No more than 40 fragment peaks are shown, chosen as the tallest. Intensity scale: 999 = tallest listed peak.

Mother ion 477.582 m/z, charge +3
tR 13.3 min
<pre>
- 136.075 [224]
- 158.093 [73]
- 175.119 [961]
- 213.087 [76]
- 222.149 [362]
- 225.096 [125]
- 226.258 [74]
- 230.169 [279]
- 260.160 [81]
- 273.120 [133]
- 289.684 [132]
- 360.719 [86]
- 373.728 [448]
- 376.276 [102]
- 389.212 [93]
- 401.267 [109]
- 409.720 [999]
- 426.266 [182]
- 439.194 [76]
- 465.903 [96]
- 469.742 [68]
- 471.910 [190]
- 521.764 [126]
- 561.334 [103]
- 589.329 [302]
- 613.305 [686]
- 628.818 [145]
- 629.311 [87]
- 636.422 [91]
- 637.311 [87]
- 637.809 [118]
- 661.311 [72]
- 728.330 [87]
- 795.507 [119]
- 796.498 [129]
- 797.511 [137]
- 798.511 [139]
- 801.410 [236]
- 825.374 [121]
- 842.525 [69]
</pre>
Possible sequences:
  [TMT6plex]-GRYPDHSVDR - 99%
PTMs: a TMT 6/10/11-plex tag on the N-terminus; Elemental formula: C58[13C]4H96N19[15N]O19; Calculated monoisotopic mass: 1429.7265 Da; Matched intensity: 71%; Cleavages seen: 6 of 9; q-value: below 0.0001; Source protein: Scaffold attachment factor B1 (SAFB, Q15424); Residues: 755-764; Measured neutral mass: 1429.724 Da; Stretches of unproven order: G1-R2, H6-S7, V8-D9
Marked peaks: 136.075: Y immonium, 158.093: y1-NH3, 175.119: y1, 213.087: int PD, 222.149: b2++, 225.096: int HS, 230.169: tag ion, 273.120: y2-NH3, 389.212: y3, 409.720: b5++, 426.266: b2-NH3, 439.194: int DHSV, 469.742: b6-NH3++, 471.910: p-NH3+++, 521.764: b7++, 589.329: b3-NH3, 613.305: y5, 628.818: b9++, 728.330: y6, 801.410: b5-NH3, 825.374: y7

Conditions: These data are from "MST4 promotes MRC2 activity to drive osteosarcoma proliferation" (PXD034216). Organism(s): Homo sapiens. Sample conditions: strain: SaOS-2; material: osteosarcoma cells; tmt mix: MST4 overexpression and empty vector control, three replicates each. The proteins underwent trypsin digestion. Which instrument and fragmentation? Orbitrap Fusion and HCD.